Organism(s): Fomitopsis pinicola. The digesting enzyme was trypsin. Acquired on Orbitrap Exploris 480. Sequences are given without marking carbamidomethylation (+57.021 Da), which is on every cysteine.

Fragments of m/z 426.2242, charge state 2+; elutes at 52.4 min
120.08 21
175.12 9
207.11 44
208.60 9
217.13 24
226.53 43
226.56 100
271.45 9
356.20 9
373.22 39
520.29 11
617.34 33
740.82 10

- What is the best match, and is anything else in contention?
  SFPFPTR
Reliability: 99%

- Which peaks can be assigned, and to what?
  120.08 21 immonium F
175.12 9 y1
207.11 44 a2
208.60 9 ?
217.13 24 ?
226.53 43 ?
226.56 100 ?
271.45 9 ?
356.20 9 y3-NH3
373.22 39 y3
520.29 11 y4
617.34 33 y5
740.82 10 ?

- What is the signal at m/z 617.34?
  That's y5 at m/z 617.34, in other words the last 5 residues (PFPTR), charge 1+.

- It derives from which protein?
  Glycoside hydrolase family 5 C-terminal domain-containing protein (FOMPIDRAFT_151051, S8FUX8, Fomitopsis schrenkii), residues 346 to 352.

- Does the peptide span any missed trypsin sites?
  Missed sites: 0.

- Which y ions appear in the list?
  y1, y3, y4 and y5.